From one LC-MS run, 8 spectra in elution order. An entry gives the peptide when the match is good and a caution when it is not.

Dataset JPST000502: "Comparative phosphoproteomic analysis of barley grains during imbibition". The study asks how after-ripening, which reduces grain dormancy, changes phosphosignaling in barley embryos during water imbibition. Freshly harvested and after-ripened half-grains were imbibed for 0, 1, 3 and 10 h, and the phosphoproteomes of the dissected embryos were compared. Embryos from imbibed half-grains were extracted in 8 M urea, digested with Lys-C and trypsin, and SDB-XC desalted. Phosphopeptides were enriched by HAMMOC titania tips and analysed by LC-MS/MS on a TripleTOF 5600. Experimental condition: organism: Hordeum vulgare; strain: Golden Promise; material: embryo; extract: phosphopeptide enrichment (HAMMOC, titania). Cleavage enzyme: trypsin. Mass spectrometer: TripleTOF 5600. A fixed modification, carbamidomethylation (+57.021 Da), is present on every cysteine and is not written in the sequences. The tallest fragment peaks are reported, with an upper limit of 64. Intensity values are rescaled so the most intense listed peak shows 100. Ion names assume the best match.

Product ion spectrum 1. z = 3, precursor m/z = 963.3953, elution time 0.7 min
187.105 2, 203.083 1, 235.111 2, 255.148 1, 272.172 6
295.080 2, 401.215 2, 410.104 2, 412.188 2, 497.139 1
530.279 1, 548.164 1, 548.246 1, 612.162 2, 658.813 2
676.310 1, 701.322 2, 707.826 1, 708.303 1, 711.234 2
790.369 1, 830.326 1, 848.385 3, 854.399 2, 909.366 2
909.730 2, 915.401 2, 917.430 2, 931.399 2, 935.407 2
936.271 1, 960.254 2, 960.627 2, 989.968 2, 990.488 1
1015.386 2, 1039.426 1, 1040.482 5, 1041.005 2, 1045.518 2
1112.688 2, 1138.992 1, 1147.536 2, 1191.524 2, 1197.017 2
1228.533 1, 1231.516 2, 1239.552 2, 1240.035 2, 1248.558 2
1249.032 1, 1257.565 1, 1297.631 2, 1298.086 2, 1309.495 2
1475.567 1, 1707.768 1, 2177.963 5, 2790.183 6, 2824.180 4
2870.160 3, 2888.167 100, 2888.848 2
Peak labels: 272.17 (y2), 401.22 (y3), 701.32 (y6), 848.39 (y7), 1015.39 (y8), 2177.96 (y19), 1138.99 (y20++), 1240.04 (y22++), 295.08 (b2), 410.10 (b3), 497.14 (b4), 612.16 (b5), 711.23 (b6), 255.15 (y2-NH3), 658.81 (y11-H3PO4++), 989.97 (y18-H3PO4++), 1040.48 (y19-H3PO4++), 1147.54 (y21-H3PO4++), 1231.52 (y22-NH3++), 1248.56 (y23-H3PO4++), 548.16 (b5-CH4SO), 2888.17 (prec)
Proposed peptide: M[+15.9949]M[+15.9949]DSDVTSGQGAFDRKDS[+79.9663]FGNEEPR
Match confidence: tentative, 60%
Runners-up: M[+15.9949]M[+15.9949]DSDVTS[+79.9663]GQGAFDRKDSFGNEEPR [doubtful, 25%]

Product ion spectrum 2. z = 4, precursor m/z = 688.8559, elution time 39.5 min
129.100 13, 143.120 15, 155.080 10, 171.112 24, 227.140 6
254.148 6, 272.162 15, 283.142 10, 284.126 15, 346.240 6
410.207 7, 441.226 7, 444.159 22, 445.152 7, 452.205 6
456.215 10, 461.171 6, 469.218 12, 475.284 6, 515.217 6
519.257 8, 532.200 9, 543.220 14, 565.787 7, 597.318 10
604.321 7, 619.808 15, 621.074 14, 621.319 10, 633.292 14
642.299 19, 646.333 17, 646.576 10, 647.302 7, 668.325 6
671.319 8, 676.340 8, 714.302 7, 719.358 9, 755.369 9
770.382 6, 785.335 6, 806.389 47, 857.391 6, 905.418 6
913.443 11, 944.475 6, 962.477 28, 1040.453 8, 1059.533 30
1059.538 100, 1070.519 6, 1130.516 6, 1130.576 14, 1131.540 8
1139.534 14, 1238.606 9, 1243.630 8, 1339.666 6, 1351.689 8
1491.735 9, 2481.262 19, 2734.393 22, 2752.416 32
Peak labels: 346.24 (y3), 475.28 (y4), 604.32 (y5), 719.36 (y6), 806.39 (y7), 962.48 (y9), 1059.53 (y10), 1130.58 (y11), 565.79 (y11++), 1243.63 (y12), 2481.26 (y23), 171.11 (b2), 272.16 (b3), 755.37 (b14++), 129.10 (y1-H2O), 944.48 (y9-H2O), 254.15 (b3-H2O), 647.30 (b12-H2O++), 1491.74 (b14-H2O), 143.12 (a2), 283.14 (internal-PAN), 284.13 (internal-PGE), 445.15 (internal-DEEA), 469.22 (internal-PANW), 543.22 (internal-PGECV), 597.32 (internal-PANWK)
Proposed peptide: VATPANWKPGECVVIAPGVSDEEAKK
Match confidence: fairly confident, 90%
Runners-up: -
Molecular formula: C121H194N32O39S
Calculated mass: 2751.3902 Da

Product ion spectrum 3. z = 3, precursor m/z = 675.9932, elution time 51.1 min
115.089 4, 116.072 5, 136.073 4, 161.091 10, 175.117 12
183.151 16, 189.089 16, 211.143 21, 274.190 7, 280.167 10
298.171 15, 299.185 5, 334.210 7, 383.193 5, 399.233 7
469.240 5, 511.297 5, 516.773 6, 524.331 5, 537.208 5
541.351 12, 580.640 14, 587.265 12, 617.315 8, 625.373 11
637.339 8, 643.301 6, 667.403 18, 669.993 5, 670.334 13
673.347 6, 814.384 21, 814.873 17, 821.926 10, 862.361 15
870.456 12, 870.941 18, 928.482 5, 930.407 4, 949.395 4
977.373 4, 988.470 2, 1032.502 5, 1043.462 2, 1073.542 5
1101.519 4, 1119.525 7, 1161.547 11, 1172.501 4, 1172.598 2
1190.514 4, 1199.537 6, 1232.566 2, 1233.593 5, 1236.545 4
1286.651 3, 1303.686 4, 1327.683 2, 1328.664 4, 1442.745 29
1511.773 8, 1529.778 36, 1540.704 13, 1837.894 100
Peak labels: 175.12 (y1), 541.35 (y4), 383.19 (y6++), 1043.46 (y8), 1540.70 (y13), 814.38 (y14++), 1837.89 (y16), 189.09 (b2), 524.33 (y4-NH3), 667.40 (y6-H3PO4), 334.21 (y6-H3PO4++), 1032.50 (y9-H3PO4), 516.77 (y9-H3PO4++), 1161.55 (y10-H3PO4), 673.35 (y12-H3PO4++), 1442.75 (y13-H3PO4), 1529.78 (y14-H3PO4), 821.93 (y15-H3PO4++), 870.46 (y16-H3PO4++), 161.09 (a2), 669.99 (prec-H2O+++), 211.14 (internal-PL), 136.07 (Imm-Y)
Proposed peptide: STPLSPLAESYDGS[+79.9663]PLRR
Match confidence: confident, 99%
Runners-up: -
Molecular formula: C84H137N24O32P
Calculated mass: 2024.9568 Da

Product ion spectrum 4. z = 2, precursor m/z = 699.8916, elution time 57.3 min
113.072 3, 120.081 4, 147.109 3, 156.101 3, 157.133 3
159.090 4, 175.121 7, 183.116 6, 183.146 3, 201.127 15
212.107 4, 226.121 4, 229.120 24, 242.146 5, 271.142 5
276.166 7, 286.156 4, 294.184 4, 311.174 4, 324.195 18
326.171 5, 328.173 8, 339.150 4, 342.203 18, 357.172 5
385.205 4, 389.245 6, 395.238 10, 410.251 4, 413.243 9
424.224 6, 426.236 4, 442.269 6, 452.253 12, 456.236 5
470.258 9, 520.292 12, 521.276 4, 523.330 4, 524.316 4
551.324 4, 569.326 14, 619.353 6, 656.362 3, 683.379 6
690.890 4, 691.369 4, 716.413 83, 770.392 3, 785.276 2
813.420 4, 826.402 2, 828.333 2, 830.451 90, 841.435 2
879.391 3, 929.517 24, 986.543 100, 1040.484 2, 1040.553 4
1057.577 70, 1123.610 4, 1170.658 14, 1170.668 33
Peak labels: 175.12 (y1), 276.17 (y2), 389.25 (y3), 520.29 (y4), 619.35 (y5), 716.41 (y6), 830.45 (y7), 929.52 (y8), 986.54 (y9), 1057.58 (y10), 1170.67 (y11), 229.12 (b2), 342.20 (b3), 413.24 (b4), 470.26 (b5), 569.33 (b6), 683.38 (b7), 1123.61 (b11), 813.42 (y7-NH3), 1040.55 (y10-NH3), 324.20 (b3-H2O), 452.25 (b5-H2O), 551.32 (b6-H2O), 201.13 (a2), 690.89 (prec-H2O++), 691.37 (prec-NH3++)
Proposed peptide: EVLAGVNPVMITR
Match confidence: confident, 99%
Runners-up: -
Molecular formula: C61H107N17O18S
Calculated mass: 1397.7701 Da

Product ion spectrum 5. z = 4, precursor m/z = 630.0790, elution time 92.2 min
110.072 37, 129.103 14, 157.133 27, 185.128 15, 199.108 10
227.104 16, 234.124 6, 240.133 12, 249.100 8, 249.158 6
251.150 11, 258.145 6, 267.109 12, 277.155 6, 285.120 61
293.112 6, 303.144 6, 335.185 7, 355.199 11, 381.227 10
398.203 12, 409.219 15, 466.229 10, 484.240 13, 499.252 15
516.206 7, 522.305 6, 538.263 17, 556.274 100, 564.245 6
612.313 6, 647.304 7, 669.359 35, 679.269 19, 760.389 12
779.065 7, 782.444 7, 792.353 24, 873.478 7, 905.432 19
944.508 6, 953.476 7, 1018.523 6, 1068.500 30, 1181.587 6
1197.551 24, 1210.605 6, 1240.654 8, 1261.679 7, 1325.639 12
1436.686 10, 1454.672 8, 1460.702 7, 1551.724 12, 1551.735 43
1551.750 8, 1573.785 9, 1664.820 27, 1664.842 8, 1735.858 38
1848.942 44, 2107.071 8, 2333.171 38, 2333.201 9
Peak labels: 285.12 (y2), 398.20 (y3), 499.25 (y4), 556.27 (y5), 669.36 (y6), 335.19 (y6++), 782.44 (y7), 1460.70 (y12), 1573.79 (y13), 2107.07 (y17), 2333.17 (y19), 185.13 (b2), 944.51 (b8), 1735.86 (b14), 1848.94 (b15), 267.11 (y2-H2O), 538.26 (y5-H2O), 157.13 (a2), 199.11 (internal-PE-CO), 227.10 (internal-PE), 240.13 (internal-EK-H2O), 249.16 (internal-YL-CO), 251.15 (internal-LH), 258.15 (internal-EK), 277.16 (internal-YL), 293.11 (internal-EY), 355.20 (internal-PEK), 409.22 (internal-GTLH), 484.24 (internal-PEKE), 516.21 (internal-REDD), 564.25 (internal-YRED), 647.30 (internal-PEKEY), 760.39 (internal-PEKEYL), 110.07 (Imm-H)
Proposed peptide: LAPEKEYLLYREDDILGTLHE
Match confidence: confident, 99%
Runners-up: -
Molecular formula: C114H177N27O37
Calculated mass: 2516.2799 Da

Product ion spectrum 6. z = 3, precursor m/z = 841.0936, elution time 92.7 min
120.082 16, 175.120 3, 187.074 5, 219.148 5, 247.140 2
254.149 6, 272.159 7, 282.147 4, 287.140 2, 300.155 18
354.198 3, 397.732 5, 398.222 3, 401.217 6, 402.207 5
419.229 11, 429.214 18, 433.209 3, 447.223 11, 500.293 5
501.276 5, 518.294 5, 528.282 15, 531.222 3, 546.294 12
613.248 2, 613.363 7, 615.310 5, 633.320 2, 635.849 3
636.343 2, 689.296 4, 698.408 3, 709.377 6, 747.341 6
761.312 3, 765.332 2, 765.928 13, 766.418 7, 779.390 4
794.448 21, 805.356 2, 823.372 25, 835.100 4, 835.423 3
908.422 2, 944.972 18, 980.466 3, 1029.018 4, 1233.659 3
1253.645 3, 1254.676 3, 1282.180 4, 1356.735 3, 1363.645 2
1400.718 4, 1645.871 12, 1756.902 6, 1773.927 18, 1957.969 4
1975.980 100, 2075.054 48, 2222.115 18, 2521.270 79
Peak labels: 175.12 (y1), 613.36 (y5), 635.85 (y11++), 709.38 (y12++), 765.93 (y13++), 1645.87 (y14), 1773.93 (y15), 944.97 (y16++), 1975.98 (y17), 2075.05 (y18), 2222.12 (y19), 187.07 (b2), 300.16 (b3), 447.22 (b4), 546.29 (b5), 633.32 (b6), 287.14 (y2-NH3), 1253.65 (y11-NH3), 1400.72 (y12-NH3), 1756.90 (y15-NH3), 1957.97 (y17-H2O), 1029.02 (y18-H2O++), 282.15 (b3-H2O), 429.21 (b4-H2O), 528.28 (b5-H2O), 615.31 (b6-H2O), 272.16 (a3), 419.23 (a4), 518.29 (a5), 835.10 (prec-H2O+++), 835.42 (prec-NH3+++), 2521.27 (prec), 120.08 (Imm-F)
Proposed peptide: EGLFVSDQDLFTNANTRPIVER
Match confidence: confident, 99%
Runners-up: -
Molecular formula: C110H173N31O37
Calculated mass: 2520.2609 Da

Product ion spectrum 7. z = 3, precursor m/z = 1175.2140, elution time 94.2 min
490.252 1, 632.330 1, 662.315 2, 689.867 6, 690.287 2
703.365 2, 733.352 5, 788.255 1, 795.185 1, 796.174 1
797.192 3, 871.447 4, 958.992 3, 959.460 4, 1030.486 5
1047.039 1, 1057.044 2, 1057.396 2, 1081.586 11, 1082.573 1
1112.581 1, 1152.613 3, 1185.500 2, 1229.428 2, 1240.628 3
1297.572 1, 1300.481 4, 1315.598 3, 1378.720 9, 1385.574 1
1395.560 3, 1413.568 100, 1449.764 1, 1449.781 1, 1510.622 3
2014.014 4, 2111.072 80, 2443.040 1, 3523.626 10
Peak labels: 490.25 (y4), 632.33 (y6), 703.37 (y7), 871.45 (y9), 1081.59 (y11), 1152.61 (y12), 1378.72 (y14), 689.87 (y14++), 1449.76 (y15), 958.99 (y20++), 2014.01 (y21), 2111.07 (y22), 1112.58 (y23++), 788.26 (b7), 1057.40 (b10), 1229.43 (b12), 1300.48 (b13), 1413.57 (b14), 1510.62 (b15), 2443.04 (b25), 1047.04 (y22-H2O++), 690.29 (b7-H3PO4), 1315.60 (b14-H3PO4), 1395.56 (b14-H2O), 1385.57 (a14), 3523.63 (prec)
Proposed peptide: [+42.0106]-ADPAHSS[+79.9663]PTAGDALPPPPASDAPEAPLPAAAADLDK
Match confidence: leaning, 75%
Runners-up: [+42.0106]-ADPAHS[+79.9663]SPTAGDALPPPPASDAPEAPLPAAAADLDK [doubtful, 15%]

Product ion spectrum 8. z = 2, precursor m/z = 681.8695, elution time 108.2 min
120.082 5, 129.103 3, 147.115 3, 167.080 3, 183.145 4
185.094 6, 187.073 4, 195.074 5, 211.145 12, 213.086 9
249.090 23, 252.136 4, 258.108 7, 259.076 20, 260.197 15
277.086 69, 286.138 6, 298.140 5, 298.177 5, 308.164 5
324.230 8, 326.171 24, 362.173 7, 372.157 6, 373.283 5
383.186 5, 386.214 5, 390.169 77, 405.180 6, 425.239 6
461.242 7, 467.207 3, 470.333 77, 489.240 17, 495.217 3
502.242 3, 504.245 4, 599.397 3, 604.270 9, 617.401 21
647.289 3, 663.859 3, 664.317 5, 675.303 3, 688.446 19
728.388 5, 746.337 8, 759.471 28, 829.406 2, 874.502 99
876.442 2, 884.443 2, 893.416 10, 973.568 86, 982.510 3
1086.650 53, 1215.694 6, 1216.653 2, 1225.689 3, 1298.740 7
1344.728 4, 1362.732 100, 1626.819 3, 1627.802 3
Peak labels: 147.12 (y1), 260.20 (y2), 373.28 (y3), 470.33 (y4), 617.40 (y5), 688.45 (y6), 759.47 (y7), 874.50 (y8), 973.57 (y9), 1086.65 (y10), 1215.69 (y11), 277.09 (b2), 390.17 (b3), 489.24 (b4), 604.27 (b5), 675.30 (b6), 746.34 (b7), 893.42 (b8), 129.10 (y1-H2O), 213.09 (b2-CH4SO), 259.08 (b2-H2O), 326.17 (b3-CH4SO), 372.16 (b3-H2O), 425.24 (b4-CH4SO), 829.41 (b8-CH4SO), 249.09 (a2), 362.17 (a3), 461.24 (a4), 1362.73 (prec), 187.07 (internal-DA), 211.15 (internal-PL), 258.11 (internal-DAA), 286.14 (internal-VDA), 324.23 (internal-PLL), 405.18 (internal-DAAF), 120.08 (Imm-F)
Proposed peptide: M[+15.9949]ELVDAAFPLLK
Match confidence: confident, 99%
Runners-up: -
Molecular formula: C63H103N13O18S
Calculated mass: 1361.7265 Da